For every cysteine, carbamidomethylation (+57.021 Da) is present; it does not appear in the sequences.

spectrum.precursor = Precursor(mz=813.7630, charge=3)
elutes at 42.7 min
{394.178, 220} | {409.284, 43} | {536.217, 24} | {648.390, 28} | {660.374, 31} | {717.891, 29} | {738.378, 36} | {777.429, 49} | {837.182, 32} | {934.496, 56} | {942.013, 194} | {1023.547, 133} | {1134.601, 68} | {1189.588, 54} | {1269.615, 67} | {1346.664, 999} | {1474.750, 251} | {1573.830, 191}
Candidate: M(ox)FVYPVIVKPDEDIEVFLNR
Certainty: 90%
Modified residues: oxidation on M1; Monoisotopic mass: 2438.2556 Da; Precursor mass error: +4.8 ppm; Cleavages seen: 8 of 19; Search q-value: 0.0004; Measured neutral mass: 2438.267 Da; Order not shown by the fragments: M1-V3, P5-I7, P10-D11, E12-I14, V16-R20
Fragment annotation:
- y5+, 648.39
- y6+ +E, 777.43
- y9+ +EDI, 1134.60
- y11+ +PD, 1346.66
- y12+ +K, 1474.75
- y13+ +V, 1573.83
- y16++ +PVI, 942.01
- y17++ +Y, 1023.55
- b3+ +M(ox)FV, 394.18
- PVIV internal, 409.28

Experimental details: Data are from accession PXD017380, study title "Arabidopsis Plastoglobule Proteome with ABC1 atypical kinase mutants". The sample originates from Arabidopsis thaliana. The sample: strain: Col-0; time: 2.5 weeks growth; medium: soil, 16 hour photoperiod. Digest: trypsin. The spectra were recorded on Q Exactive.